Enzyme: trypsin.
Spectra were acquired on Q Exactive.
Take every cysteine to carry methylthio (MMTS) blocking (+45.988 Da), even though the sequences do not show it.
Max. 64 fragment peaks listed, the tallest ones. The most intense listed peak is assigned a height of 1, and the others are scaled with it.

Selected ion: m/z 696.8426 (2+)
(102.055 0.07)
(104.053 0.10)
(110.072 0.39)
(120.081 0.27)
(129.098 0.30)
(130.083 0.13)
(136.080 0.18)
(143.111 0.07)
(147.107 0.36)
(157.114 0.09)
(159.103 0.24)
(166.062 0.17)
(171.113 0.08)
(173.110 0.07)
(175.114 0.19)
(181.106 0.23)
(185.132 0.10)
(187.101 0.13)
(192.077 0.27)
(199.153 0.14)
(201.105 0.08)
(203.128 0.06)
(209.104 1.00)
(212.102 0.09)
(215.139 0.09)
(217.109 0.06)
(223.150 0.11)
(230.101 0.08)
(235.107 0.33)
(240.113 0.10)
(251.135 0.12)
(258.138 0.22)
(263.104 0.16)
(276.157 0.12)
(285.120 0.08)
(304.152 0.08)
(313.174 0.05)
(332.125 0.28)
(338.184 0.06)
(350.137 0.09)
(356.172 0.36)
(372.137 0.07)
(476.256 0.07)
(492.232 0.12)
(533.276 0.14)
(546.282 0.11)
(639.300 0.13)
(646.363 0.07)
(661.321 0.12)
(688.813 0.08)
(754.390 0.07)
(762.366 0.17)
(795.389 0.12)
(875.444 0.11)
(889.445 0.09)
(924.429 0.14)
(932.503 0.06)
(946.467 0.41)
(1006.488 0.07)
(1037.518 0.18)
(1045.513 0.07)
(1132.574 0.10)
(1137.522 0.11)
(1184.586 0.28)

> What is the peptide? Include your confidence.
AHFLEGVFTDEK (0.99)

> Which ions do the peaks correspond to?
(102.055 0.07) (imm(E))
(104.053 0.10) (unassigned)
(110.072 0.39) (imm(H))
(120.081 0.27) (imm(F))
(129.098 0.30) (unassigned)
(130.083 0.13) (unassigned)
(136.080 0.18) (unassigned)
(143.111 0.07) (unassigned)
(147.107 0.36) (unassigned)
(157.114 0.09) (unassigned)
(159.103 0.24) (unassigned)
(166.062 0.17) (unassigned)
(171.113 0.08) (unassigned)
(173.110 0.07) (unassigned)
(175.114 0.19) (unassigned)
(181.106 0.23) (a(2))
(185.132 0.10) (unassigned)
(187.101 0.13) (unassigned)
(192.077 0.27) (unassigned)
(199.153 0.14) (unassigned)
(201.105 0.08) (unassigned)
(203.128 0.06) (unassigned)
(209.104 1.00) (b(2))
(212.102 0.09) (unassigned)
(215.139 0.09) (unassigned)
(217.109 0.06) (unassigned)
(223.150 0.11) (unassigned)
(230.101 0.08) (unassigned)
(235.107 0.33) (unassigned)
(240.113 0.10) (unassigned)
(251.135 0.12) (unassigned)
(258.138 0.22) (unassigned)
(263.104 0.16) (unassigned)
(276.157 0.12) (y(2))
(285.120 0.08) (unassigned)
(304.152 0.08) (unassigned)
(313.174 0.05) (unassigned)
(332.125 0.28) (unassigned)
(338.184 0.06) (unassigned)
(350.137 0.09) (unassigned)
(356.172 0.36) (b(3))
(372.137 0.07) (unassigned)
(476.256 0.07) (unassigned)
(492.232 0.12) (y(4))
(533.276 0.14) (unassigned)
(546.282 0.11) (unassigned)
(639.300 0.13) (y(5))
(646.363 0.07) (unassigned)
(661.321 0.12) (y(11)++)
(688.813 0.08) (unassigned)
(754.390 0.07) (b(7))
(762.366 0.17) (unassigned)
(795.389 0.12) (y(7))
(875.444 0.11) (unassigned)
(889.445 0.09) (unassigned)
(924.429 0.14) (y(8))
(932.503 0.06) (unassigned)
(946.467 0.41) (unassigned)
(1006.488 0.07) (unassigned)
(1037.518 0.18) (y(9))
(1045.513 0.07) (unassigned)
(1132.574 0.10) (unassigned)
(1137.522 0.11) (unassigned)
(1184.586 0.28) (y(10))

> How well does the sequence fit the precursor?
Since the calculated m/z is 696.8433, the error works out to -1.1 ppm.

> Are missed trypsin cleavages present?
Missed cleavages: none.